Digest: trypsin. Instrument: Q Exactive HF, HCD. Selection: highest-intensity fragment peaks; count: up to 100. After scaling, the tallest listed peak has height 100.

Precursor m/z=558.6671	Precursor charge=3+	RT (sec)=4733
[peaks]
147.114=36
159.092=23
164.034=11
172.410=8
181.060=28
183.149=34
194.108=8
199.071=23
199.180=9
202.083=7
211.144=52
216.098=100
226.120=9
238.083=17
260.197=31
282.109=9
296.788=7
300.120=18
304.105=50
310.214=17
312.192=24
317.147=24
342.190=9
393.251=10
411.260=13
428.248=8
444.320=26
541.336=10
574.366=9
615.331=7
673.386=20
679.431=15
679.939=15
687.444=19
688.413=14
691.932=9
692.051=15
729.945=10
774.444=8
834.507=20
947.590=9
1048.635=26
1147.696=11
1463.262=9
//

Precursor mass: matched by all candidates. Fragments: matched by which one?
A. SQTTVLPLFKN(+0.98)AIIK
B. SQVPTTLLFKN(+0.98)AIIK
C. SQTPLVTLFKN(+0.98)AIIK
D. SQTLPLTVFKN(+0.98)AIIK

Option C. Matched b and y ions per candidate: 10 for A, 8 for B, 13 for C and 11 for D.

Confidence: almost certain
Assignments:
- 216.098: b2
- 211.144: internal PL
- 147.114: y1
- 183.149: internal PL-CO
- 260.197: y2
- 1048.635: y9
- 444.320: y4
- 317.147: b3
- 312.192: internal TPL
- 199.071: b2-NH3
- 834.507: y7
- 687.444: y6
- 300.120: b3-NH3
- 310.214: internal PLV
- 679.431: y12^2+
- 411.260: internal TPLV
- 1147.696: y10
- 729.945: y13^2+
- 947.590: y8
- 574.366: y10^2+
- 428.248: internal KN(+0.98)AI